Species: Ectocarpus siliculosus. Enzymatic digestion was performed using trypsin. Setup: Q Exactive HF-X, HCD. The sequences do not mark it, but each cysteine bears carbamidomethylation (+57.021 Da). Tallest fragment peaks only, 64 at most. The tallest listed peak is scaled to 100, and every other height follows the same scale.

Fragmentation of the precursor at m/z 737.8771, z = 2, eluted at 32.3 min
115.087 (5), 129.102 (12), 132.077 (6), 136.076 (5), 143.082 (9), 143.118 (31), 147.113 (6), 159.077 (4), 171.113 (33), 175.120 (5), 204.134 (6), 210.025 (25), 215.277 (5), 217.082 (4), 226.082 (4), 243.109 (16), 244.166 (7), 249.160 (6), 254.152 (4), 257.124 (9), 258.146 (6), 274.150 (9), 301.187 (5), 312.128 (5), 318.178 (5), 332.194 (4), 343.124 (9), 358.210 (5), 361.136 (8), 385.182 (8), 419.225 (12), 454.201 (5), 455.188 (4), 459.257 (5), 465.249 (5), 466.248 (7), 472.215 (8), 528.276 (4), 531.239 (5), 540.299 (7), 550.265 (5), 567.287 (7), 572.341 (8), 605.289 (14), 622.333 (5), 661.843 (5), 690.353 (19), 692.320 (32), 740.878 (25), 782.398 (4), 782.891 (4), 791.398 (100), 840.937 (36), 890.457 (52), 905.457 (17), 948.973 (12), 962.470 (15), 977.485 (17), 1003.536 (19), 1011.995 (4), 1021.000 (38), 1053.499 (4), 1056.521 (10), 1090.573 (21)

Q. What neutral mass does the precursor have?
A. Computed: 1473.740 Da. Method: (m/z − 1.00728) × 2.

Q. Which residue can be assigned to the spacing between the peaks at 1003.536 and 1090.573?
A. Spacing 87.037 -> serine (S), residue mass 87.032.

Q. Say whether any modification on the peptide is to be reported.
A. No, none to report.

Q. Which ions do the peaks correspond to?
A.
890.457  y10
692.320  y8
1090.573  y12
1003.536  y11
243.109  NQ internal
605.289  y7
419.225  y5
129.102  y1-H2O
257.124  b3
143.082  b2
472.215  b5
385.182  b4
361.136  SGES internal
567.287  b6-H2O
258.146  y3-NH3
204.134  y2
147.113  y1
531.239  y6-NH3
454.201  b5-H2O
115.087  a2
332.194  y4
217.082  ES internal
455.188  b5-NH3

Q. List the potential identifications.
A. AANQSIVVSGESGAGK (0.99)
Further peaks fit a co-eluting peptide: VASGSEVTTGGGEHRVDITGGPK, 3+, precursor 737.70. Ions: b2 171.113, y2 244.166, y3 301.187, y4 358.210, y5 459.257, y6 572.341